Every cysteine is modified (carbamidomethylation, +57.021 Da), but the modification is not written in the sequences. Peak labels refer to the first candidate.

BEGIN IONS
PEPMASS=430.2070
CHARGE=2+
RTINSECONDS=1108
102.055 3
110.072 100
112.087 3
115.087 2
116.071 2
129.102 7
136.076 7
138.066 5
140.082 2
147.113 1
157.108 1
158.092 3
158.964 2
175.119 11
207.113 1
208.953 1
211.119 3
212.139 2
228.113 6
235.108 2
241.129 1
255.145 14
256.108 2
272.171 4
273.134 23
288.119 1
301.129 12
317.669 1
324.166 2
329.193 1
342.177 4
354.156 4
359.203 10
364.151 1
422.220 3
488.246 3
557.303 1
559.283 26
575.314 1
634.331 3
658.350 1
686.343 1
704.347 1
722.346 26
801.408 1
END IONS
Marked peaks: y1 +R 175.119 | y2 +P 272.171 | y3 +S 359.203 | y4 +E 488.246 | y5 +A 559.283 | y6 +Y 722.346 | b2 +HY 301.129 | y1-H2O 157.108 | y1-NH3 158.092 | y2-NH3 255.145 | y3-NH3 342.177 | b3-H2O 354.156 | a2 273.134 | int(YA-CO) 207.113 | int(YA) 235.108 | int(AES) 288.119 | int(YAE) 364.151 | imm. E 102.055 | imm. H 110.072 | imm. R-NH3 112.087 | imm. Y 136.076
Proposed peptide: HYAESPR, probability 99%
Modifications: none | Molecular formula: C37H54N12O12 | Calculated mass: 858.3984 Da | Precursor error: +1.2 ppm | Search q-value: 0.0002 | Protein's organism: Synechococcus elongatus | Observed mass: 858.399 Da | Order not shown by the fragments: none

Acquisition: Sample from Synechococcus elongatus PCC 7942 = FACHB-805. The study examines how thylakoid membranes and photosynthetic complexes are formed in the cyanobacterium Synechococcus elongatus PCC 7942. Thylakoid biogenesis was modulated by light: cultures were grown 14 days under growth light or high light, then the high-light culture was moved to low light for 5 days. Thylakoid membrane proteomes were compared across these stages by label-free quantification. The sample: strain: PCC 7942; material: isolated thylakoid membranes; genotype: wild type; medium: BG11; treatment: growth light (40 µmol photons m-2 s-1); time: 14 days. Digested with trypsin. Acquired on Q Exactive.